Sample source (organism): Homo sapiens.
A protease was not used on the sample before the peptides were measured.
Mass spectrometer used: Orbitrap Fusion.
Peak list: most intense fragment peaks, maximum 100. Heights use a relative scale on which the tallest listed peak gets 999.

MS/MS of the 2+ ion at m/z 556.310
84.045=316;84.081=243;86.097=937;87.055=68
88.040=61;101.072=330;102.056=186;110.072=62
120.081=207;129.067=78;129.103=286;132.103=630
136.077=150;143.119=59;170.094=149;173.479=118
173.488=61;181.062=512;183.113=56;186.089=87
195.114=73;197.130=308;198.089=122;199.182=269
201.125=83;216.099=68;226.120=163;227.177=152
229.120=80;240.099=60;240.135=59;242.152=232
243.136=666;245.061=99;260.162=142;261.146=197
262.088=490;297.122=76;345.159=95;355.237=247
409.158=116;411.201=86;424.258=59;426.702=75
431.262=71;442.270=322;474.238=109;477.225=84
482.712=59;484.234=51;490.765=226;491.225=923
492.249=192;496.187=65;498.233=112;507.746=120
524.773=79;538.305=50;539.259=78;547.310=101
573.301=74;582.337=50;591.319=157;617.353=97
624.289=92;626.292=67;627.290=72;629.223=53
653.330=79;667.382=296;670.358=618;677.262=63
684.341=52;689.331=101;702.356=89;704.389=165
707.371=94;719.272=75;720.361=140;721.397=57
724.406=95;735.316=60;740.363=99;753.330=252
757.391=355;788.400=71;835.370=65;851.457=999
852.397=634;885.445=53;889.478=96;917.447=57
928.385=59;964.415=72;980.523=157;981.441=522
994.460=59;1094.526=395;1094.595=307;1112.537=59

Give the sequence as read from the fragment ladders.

Since the precursor at m/z 556.310 has charge 2+, its neutral mass is 1110.605 Da.

y series, C-terminal end first, starting from the mass of water plus a proton (19.018):
y1 132.103: +113.085 = L/I
y2 260.162: +128.059 = Q
y ion 573.301: +313.139 = an unresolved gap
y ion 670.358: +97.057 = P
y ion 757.391: +87.033 = S
y ion 885.445: +128.054 = Q
Intact peptide (MH+) less the final y ion: 226.17 = possibly L/I + L/I

Starting from a proton (1.007), the b series reads from the N-terminus:
b2 227.177: +226.170 = possibly L/I + L/I
b3 355.237: +128.060 = Q
b4 442.270: +87.033 = S
b6 667.382: +225.112 = perhaps P + Q (order unknown)
b7 724.406: +57.024 = G
b9 980.523: +256.117 = possibly Q + Q
Subtracting water and the last b ion from MH+: 113.08 = L/I

Joining the ladders at b 667.382 and y 573.301: 128.06 = Q
Joining the ladders at b 724.406 and y 260.162: 128.05 = Q

Partial sequence: [226.170]QSPQGQQL. L is written for L/I.

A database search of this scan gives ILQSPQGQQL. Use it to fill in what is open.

Gap 226.170 -> IL (226.168)
Peptide mass: 1110.603 Da (calculated).

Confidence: 99%
Fragment matches:
84.045	Q-NH3 immonium
86.097	L/I immonium
101.072	Q immonium
132.103	y1
199.182	a2
227.177	b2
242.152	y2-H2O
243.136	y2-NH3
260.162	y2
355.237	b3
411.201	internal PQGQ
424.258	b4-H2O
442.270	b4
539.259	internal PQGQQ
547.310	precursor-H2O²⁺
573.301	y5
653.330	y6-NH3
667.382	b6
670.358	y6
707.371	b7-NH3
724.406	b7
740.363	y7-NH3
757.391	y7
885.445	y8
980.523	b9
Probable co-eluting peptide: NM[+15.9949]FSKEVEL/2 at m/z 556.77, with y2 261.146, b2 262.088, b3 409.158, b4 496.187, y5 617.353, b5 624.289, y6 704.389, b6 753.330, y7 851.457, b7 852.397, b8 981.441